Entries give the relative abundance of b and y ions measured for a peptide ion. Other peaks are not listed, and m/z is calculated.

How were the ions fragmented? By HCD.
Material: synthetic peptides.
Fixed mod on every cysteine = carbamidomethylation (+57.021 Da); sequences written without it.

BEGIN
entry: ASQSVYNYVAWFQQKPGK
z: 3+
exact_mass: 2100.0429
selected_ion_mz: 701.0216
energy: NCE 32
Ion m/z       INTENSITY (%) ion
147.113       13.00         y1
159.076       23.00         b2
204.134       12.00         y2
287.135       6.00          b3
301.187       100.00        y3
343.203       1.00          y6 2+
374.167       11.00         b4
416.737       9.00          y7 2+
429.282       29.00         y4
473.235       5.00          b5
509.777       11.00         y8 2+
545.296       12.00         y9 2+
557.341       18.01         y5
594.830       10.00         y10 2+
636.299       2.00          b6
676.362       15.00         y11 2+
685.399       28.00         y6
733.383       22.00         y12 2+
750.342       3.00          b7
814.915       40.99         y13 2+
832.468       58.01         y7
864.449       11.00         y14 2+
907.965       30.00         y15 2+
913.405       4.00          b8
971.994       3.00          y16 2+
1018.547      50.98         y8
1089.584      85.01         y9
1188.652      29.00         y10
1351.716      11.00         y11
1465.759      8.00          y12
1628.822      3.00          y13
END

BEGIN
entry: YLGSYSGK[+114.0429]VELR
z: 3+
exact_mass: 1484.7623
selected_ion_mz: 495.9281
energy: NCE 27
Ion m/z       INTENSITY (%) ion
175.119       12.00         y1
277.155       35.01         b2
288.203       27.00         y2
334.176       3.00          b3
379.730       8.00          y5 2+
408.240       9.00          y6 2+
417.246       33.01         y3
421.208       3.00          b4
451.756       23.00         y7 2+
516.314       48.00         y4
533.288       37.99         y8 2+
576.804       27.00         y9 2+
605.315       100.00        y10 2+
661.857       29.00         y11 2+
758.452       9.00          y5
815.473       32.01         y6
902.505       37.01         y7
1065.569      5.00          y8
END

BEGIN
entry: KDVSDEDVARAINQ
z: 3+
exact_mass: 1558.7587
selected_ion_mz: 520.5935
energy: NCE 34
Ion m/z       INTENSITY (%) ion
147.076       97.02         y1
244.129       23.00         b2
261.119       29.00         y2
337.653       4.00          b6 2+
343.198       35.01         b3
430.230       10.00         b4
545.257       43.99         b5
558.270       50.00         b10 2+
593.789       71.00         b11 2+
601.342       15.00         y5
650.331       40.99         b12 2+
672.379       54.00         y6
674.299       22.00         b6
707.352       54.00         b13 2+
771.447       8.00          y7
789.326       100.00        b7
886.474       5.00          y8
888.395       7.00          b8
1186.570      6.00          b11
END

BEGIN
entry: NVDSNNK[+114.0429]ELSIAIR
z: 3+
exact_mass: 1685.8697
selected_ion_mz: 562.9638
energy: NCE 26
Ion m/z       INTENSITY (%) ion
175.119       8.00          y1
214.119       29.00         b2
280.182       2.00          y5 2+
288.203       8.00          y2
329.146       4.00          b3
336.724       2.00          y6 2+
359.240       30.00         y3
416.178       1.00          b4
443.704       3.00          b7 2+
472.324       21.00         y4
508.226       4.00          b8 2+
522.314       3.00          y8 2+
559.356       66.02         y5
564.768       2.00          b9 2+
579.336       7.00          y9 2+
636.357       7.00          y10 2+
644.263       3.00          b6
672.440       37.99         y6
679.873       15.00         y11 2+
737.386       100.00        y12 2+
786.921       6.00          y13 2+
801.483       29.00         y7
886.401       2.00          b7
1015.444      6.00          b8
1043.621      3.00          y8
1157.664      1.00          y9
END

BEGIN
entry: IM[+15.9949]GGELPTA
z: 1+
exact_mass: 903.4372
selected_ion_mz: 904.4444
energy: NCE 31
Ion m/z       INTENSITY (%) ion
191.103       4.00          y2
261.127       34.01         b2
288.155       58.01         y3
318.148       8.00          b3
375.170       11.00         b4
401.239       18.01         y4
504.212       100.00        b5
617.296       18.01         b6
END

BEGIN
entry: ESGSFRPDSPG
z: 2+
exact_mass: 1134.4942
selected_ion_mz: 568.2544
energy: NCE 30
Ion m/z       INTENSITY (%) ion
173.092       100.00        y2
217.082       7.00          b2
260.124       14.00         y3
472.204       5.00          y5
628.305       12.00         y6
664.305       5.00          b6
775.373       13.00         y7
862.405       9.00          y8
876.385       8.00          b8
919.427       26.00         y9
963.417       20.00         b9
END

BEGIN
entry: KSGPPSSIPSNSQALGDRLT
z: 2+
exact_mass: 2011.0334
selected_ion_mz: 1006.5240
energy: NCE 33
Ion m/z       INTENSITY (%) ion
216.134       2.00          b2
273.156       2.00          b3
370.208       2.00          b4
389.251       24.00         y3
504.278       2.00          y4
554.293       4.00          b6
561.299       11.00         y5
629.823       3.00          y12 2+
641.325       12.00         b7
674.383       7.00          y6
745.420       8.00          y7
754.409       37.99         b8
754.889       2.00          b16 2+
821.923       4.00          y16 2+
870.450       47.00         y17 2+
873.479       4.00          y8
890.453       8.00          b18 2+
898.961       10.00         y18 2+
938.494       2.00          b10
942.477       2.00          y19 2+
946.995       7.00          b19 2+
960.511       6.00          y9
1074.554      3.00          y10
1139.569      3.00          b12
1161.586      5.00          y11
1258.639      100.00        y12
1371.723      7.00          y13
1458.755      4.00          y14
1545.787      2.00          y15
1642.839      2.00          y16
END

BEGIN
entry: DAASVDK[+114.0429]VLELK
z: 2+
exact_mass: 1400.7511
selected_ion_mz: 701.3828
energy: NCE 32
Ion m/z       INTENSITY (%) ion
147.113       24.00         y1
187.071       100.00        b2
258.108       47.00         b3
260.197       45.00         y2
345.140       24.00         b4
389.239       25.00         y3
444.209       2.00          b5
479.782       6.00          y7 2+
502.324       38.99         y4
529.316       9.00          y8 2+
559.236       2.00          b6
572.832       15.00         y9 2+
601.392       26.00         y5
608.351       14.00         y10 2+
643.869       3.00          y11 2+
801.374       3.00          b7
843.530       26.00         y6
900.442       4.00          b8
958.557       97.02         y7
1013.526      4.00          b9
1057.625      41.99         y8
1142.569      3.00          b10
1144.657      62.99         y9
1215.694      17.00         y10
1255.653      2.00          b11
END

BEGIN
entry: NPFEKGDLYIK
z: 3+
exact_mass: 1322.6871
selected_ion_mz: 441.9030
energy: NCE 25
Ion m/z       INTENSITY (%) ion
147.113       35.01         y1
260.197       20.00         y2
268.676       6.00          y4 2+
308.658       13.00         b5 2+
337.169       5.00          b6 2+
394.682       10.00         b7 2+
418.747       2.00          y7 2+
451.224       5.00          b8 2+
483.269       2.00          y8 2+
532.756       4.00          b9 2+
536.344       38.99         y4
556.803       14.00         y9 2+
605.329       100.00        y10 2+
616.309       5.00          b5
651.371       20.00         y5
673.330       3.00          b6
708.393       36.01         y6
788.357       8.00          b7
836.488       2.00          y7
901.441       6.00          b8
965.530       4.00          y8
1064.505      9.00          b9
1112.599      2.00          y9
END

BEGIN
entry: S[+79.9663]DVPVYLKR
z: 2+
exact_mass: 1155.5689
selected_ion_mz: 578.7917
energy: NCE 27
Ion m/z       INTENSITY (%) ion
175.119       4.00          y1
283.033       6.00          b2
303.214       3.00          y2
382.101       23.00         b3
388.245       79.00         y6 2+
416.298       4.00          y3
437.779       18.99         y7 2+
495.293       2.00          y8 2+
579.361       6.00          y4
678.430       5.00          y5
775.482       100.00        y6
END

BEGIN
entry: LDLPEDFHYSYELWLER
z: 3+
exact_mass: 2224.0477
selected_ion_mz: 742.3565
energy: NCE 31
Ion m/z       INTENSITY (%) ion
175.119       12.00         y1
229.118       37.99         b2
304.162       5.00          y2
342.202       5.00          b3
417.246       9.00          y3
603.325       23.00         y4
698.338       12.00         y10 2+
716.409       14.00         y5
771.872       8.00          y11 2+
829.386       11.00         y12 2+
845.452       13.00         y6
893.907       10.00         y13 2+
942.434       100.00        y14 2+
998.976       18.01         y15 2+
1008.515      14.00         y7
1056.489      10.00         y16 2+
1095.547      36.01         y8
1258.610      31.01         y9
1395.669      11.00         y10
END